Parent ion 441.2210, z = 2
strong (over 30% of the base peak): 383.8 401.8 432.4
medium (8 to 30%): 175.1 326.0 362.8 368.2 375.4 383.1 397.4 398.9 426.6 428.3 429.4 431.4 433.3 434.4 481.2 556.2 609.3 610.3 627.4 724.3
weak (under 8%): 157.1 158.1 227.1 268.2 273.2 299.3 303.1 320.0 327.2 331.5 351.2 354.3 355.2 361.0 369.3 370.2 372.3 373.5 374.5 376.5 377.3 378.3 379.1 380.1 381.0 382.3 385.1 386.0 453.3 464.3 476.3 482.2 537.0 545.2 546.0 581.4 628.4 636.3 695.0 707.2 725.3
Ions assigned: 175.1 [y1 +R] | 303.1 [y2 +Q] | 299.3 [b3 +RAA] | 157.1 [y1-H2O] | 158.1 [y1-NH3] | 556.2 [y5-H3PO4] | 636.3 [y5-H2O] | 627.4 [y6-H3PO4] | 368.2 [b4-H3PO4] | 481.2 [b5-H3PO4] | 609.3 [b6-H3PO4] | 432.4 [p-H2O++] | 482.2 [b5-H3PO4 13C] | 610.3 [b6-H3PO4 13C] | 628.4 [y6-H3PO4 13C]
Peptide: RAAS[+79.9663]IQR [90%] or RS[+79.9663]GTPKR [5%]
The fragments do not clearly separate these candidates.
Theoretical neutral mass: 880.4280 Da | Error: -0.6 ppm | Intensity explained: 27% | Bonds covered: 3 of 6 | Precursor neutral mass: 880.427 Da | Order not shown by the fragments: R1-A3, S4-I5

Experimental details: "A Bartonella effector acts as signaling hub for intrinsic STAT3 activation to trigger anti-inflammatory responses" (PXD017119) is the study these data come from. Species of origin: Mus musculus. Experimental condition: strain: JAWS II; extract: TiO2 phosphopeptide enrichment. Acquisition was done on LTQ Orbitrap Elite. Fragments were measured at unit resolution, so match them within 0.5 m/z.